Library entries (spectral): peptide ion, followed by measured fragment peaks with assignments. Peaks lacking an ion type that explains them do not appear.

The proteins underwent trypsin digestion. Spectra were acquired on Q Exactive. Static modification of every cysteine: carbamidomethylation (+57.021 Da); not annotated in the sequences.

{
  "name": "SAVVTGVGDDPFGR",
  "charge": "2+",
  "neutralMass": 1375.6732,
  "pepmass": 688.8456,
  "mz": [143.117,159.076,171.111,175.118,201.122,258.144,357.212,476.259,591.286,763.333,919.421,1020.470],
  "intensity": [19,18,10,21,17,79,10,100,16,56,52,60],
  "assignment": ["int(AV-CO)","b2","int(AV)","y1","int(VT)","b3","b4","y4","y5","y7","y9","y10"]
}
Probability correct: 99%

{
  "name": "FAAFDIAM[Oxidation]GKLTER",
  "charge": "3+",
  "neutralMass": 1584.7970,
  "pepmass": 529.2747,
  "mz": [175.119,191.117,201.123,219.112,229.118,263.102,290.148,334.139,517.786,518.290,575.297,616.834,648.834,649.334,652.352,684.350,703.408,786.445,857.481,921.479],
  "intensity": [36,100,25,82,4,8,4,26,13,19,24,10,20,22,15,43,26,13,18,17],
  "assignment": ["y1","a2","int(DI-CO)","b2","int(DI)","int(FD)","b3","int(AFD)","y9++","y4","y10++","y11-CH4SO++","y11++","y11++ isotope","y12-CH4SO++","y12++","y6","y7-CH4SO","y8-CH4SO","y8"]
}
Probability correct: 99%

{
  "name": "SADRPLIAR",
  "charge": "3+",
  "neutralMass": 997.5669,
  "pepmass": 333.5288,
  "mz": [158.091,159.075,175.118,246.155,272.134,285.191,359.237,363.240,420.754,456.272,472.322,569.373],
  "intensity": [7,11,41,16,2,5,19,76,100,88,7,42],
  "assignment": ["y1-NH3","b2","y1","y2","int(DR)","y5++","y3","y6++","y7++","y8++","y4","y5"]
}
Probability correct: 99%